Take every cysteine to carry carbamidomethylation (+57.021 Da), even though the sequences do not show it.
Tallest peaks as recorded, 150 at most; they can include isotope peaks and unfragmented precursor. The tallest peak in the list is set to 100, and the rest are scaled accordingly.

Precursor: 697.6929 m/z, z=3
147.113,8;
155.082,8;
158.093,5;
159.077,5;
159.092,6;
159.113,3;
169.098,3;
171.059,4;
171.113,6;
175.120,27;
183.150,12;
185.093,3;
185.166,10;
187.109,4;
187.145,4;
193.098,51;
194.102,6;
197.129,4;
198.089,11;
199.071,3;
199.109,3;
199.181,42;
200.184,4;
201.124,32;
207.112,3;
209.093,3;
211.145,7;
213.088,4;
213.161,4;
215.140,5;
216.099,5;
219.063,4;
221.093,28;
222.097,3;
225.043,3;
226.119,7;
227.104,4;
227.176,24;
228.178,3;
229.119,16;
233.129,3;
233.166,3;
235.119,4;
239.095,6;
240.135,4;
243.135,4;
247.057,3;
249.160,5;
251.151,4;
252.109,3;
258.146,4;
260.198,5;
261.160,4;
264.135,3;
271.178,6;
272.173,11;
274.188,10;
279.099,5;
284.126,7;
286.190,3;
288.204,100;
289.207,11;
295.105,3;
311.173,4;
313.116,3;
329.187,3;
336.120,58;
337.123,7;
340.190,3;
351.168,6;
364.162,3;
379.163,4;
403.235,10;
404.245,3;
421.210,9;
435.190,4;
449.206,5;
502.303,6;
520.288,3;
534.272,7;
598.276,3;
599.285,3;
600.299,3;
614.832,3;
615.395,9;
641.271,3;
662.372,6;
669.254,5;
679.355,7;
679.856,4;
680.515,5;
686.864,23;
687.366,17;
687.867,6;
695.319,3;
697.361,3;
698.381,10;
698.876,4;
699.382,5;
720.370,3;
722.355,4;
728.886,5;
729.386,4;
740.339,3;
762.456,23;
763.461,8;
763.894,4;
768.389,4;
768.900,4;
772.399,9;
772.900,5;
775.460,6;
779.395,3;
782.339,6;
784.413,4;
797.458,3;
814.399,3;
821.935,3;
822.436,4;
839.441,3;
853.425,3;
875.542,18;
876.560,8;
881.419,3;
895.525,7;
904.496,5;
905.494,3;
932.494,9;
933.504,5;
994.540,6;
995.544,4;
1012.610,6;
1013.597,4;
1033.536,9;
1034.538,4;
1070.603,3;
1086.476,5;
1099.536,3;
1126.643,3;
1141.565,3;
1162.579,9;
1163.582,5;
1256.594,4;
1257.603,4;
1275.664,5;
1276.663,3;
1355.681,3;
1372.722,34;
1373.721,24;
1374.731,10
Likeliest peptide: GYDIVSGGTDNHLFLVDLR
P(correct): 99%
PTMs: none; Theoretical neutral mass: 2090.0433 Da; Mass error: +6.5 ppm; Bond coverage: 12 of 18; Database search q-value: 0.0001; Species: Kuenenia stuttgartiensis
Interpreted peaks:
158.093 y1-NH3
175.120 y1
193.098 a2
194.102 a2 isotope
198.089 internal GGT-H2O
216.099 internal GGT
221.093 b2
222.097 b2 isotope
271.178 y2-NH3
288.204 y2
289.207 y2 isotope
336.120 b3
337.123 b3 isotope
403.235 y3
421.210 a4
449.206 b4
502.303 y4
720.370 y13-NH3^2+
728.886 y13^2+
729.386 y13^2+ isotope
762.456 y6
763.461 y6 isotope
763.894 y14-NH3^2+
772.399 y14^2+
772.900 y14^2+ isotope
821.935 y15^2+
822.436 y15^2+ isotope
875.542 y7
1126.643 y9

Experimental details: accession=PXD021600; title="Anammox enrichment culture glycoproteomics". Species in the dataset: Candidatus Kuenenia stuttgartensis and Candidatus Brocadia sapporoensis. Bead-beating lysis, TCA precipitation, reduction/alkylation, trypsin digestion, HLB desalting, optional ZIC glycopeptide enrichment or in-gel digestion; nanoLC C18 on Q Exactive Plus, DDA top10 (MS2 17K or 140K resolution). Sample details: material: enrichment culture biomass. Digestion: trypsin. Fragmented using HCD.